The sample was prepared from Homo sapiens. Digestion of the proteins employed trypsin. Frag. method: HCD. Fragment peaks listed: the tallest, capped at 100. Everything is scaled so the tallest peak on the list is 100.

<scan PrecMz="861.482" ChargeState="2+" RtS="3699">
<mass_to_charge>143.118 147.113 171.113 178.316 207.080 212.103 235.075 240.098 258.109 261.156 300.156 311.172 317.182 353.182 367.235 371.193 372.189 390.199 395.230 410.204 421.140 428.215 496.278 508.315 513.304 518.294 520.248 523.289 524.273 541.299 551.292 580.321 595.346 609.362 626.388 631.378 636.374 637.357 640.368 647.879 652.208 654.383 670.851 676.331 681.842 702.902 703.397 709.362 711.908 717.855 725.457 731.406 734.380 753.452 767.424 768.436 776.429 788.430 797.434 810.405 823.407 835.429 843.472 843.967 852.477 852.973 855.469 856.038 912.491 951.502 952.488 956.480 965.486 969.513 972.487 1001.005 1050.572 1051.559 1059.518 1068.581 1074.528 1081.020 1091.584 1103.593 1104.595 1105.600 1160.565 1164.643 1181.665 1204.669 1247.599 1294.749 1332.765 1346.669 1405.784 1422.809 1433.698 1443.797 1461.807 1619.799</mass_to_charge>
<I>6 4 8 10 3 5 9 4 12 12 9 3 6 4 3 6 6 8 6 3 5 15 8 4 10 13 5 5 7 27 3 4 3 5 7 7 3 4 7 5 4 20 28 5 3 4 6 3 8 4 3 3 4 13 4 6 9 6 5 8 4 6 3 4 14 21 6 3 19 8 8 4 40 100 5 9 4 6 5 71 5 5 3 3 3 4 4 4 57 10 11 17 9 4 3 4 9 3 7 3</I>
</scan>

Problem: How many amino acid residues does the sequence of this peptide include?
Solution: The peptide has 16 residues.

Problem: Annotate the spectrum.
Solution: 969.513: y9; 1068.581: y10; 1181.665: y11; 541.299: b5; 852.973: p-NH3²⁺; 654.383: b6; 912.491: y8; 1294.749: y12; 428.215: b4; 852.477: p-H2O²⁺; 753.452: b7; 518.294: y4; 261.156: y2; 258.109: int. EQ; 513.304: a5; 1204.669: b12; 776.429: y14²⁺; 300.156: b3; 1332.765: b13; 390.199: y3; 951.502: y9-H2O; 711.908: y13²⁺; 171.113: b2; 952.488: y9-NH3; 626.388: a6; 1461.807: b14; 631.378: y5; 524.273: b5-NH3; 1051.559: y10-NH3; 855.469: y7; 788.430: b15²⁺; 703.397: y13-NH3²⁺; 768.436: y6; 143.118: a2; 371.193: int. LEQ; 372.189: y3-H2O; 523.289: b5-H2O; 647.879: y12²⁺; 637.357: b6-NH3; 1164.643: y11-NH3; 1050.572: y10-H2O; 1422.809: y13; 240.098: int. EQ-H2O; 353.182: int. LEQ-H2O; 702.902: y13-H2O²⁺; 147.113: y1; 767.424: y14-H2O²⁺; 1091.584: b11; 410.204: b4-H2O; 1443.797: b14-H2O; 725.457: a7; 731.406: b14²⁺; 636.374: b6-H2O; 1405.784: y13-NH3

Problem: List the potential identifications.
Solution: GLEQLLVGGSHLKENK
Certainty: 99%

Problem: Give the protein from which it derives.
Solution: Collagen alpha-1(VI) chain (COL6A1, P12109), residues 136 to 151.